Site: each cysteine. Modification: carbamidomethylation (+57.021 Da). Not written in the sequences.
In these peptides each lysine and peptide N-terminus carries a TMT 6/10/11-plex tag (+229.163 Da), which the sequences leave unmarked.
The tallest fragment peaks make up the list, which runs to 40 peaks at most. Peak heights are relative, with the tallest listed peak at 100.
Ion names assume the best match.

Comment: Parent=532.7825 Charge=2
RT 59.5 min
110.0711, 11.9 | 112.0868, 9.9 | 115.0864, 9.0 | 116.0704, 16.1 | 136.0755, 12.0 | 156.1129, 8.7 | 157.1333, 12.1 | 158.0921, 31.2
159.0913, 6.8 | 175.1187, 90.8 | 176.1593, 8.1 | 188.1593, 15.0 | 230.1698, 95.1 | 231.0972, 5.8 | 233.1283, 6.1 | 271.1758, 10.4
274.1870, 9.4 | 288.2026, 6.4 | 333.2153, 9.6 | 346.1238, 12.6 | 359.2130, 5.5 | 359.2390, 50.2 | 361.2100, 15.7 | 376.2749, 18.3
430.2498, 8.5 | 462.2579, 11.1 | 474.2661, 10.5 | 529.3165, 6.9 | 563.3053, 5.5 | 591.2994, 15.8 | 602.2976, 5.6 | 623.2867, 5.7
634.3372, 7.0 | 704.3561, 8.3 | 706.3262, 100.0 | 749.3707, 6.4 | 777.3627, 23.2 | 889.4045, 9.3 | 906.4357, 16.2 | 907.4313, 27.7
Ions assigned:
ion	m/z
y1	175.1187
y2	288.2026
y3	359.2390
y4	474.2661
y6	704.3561
b1	361.2100
b2	462.2579
b3	591.2994
b4	706.3262
b5	777.3627
y1-NH3	158.0921
y2-NH3	271.1758
a1	333.2153
a3	563.3053
a5	749.3707
internal TE	231.0972
internal TED	346.1238
imm R-NH3	112.0868
whole tag	230.1698
First choice: MTEDALR, probability 0.99
Formula: C41[13C]4H78N11[15N]O15S
Theoretical neutral mass: 1063.5535 Da
Precursor error: -2.9 ppm
Intensity explained: 70%
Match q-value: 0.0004
Protein match: Transcriptional repressor p66-beta (GATAD2B, Q8WXI9)
Organism: Homo sapiens
Order not shown by the fragments: none

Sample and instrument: Organism: Homo sapiens. Experimental condition: strain: KKU-213; material: biliary tract cancer cells; extract: whole proteome. Digestion protease: trypsin. The instrument was Q Exactive.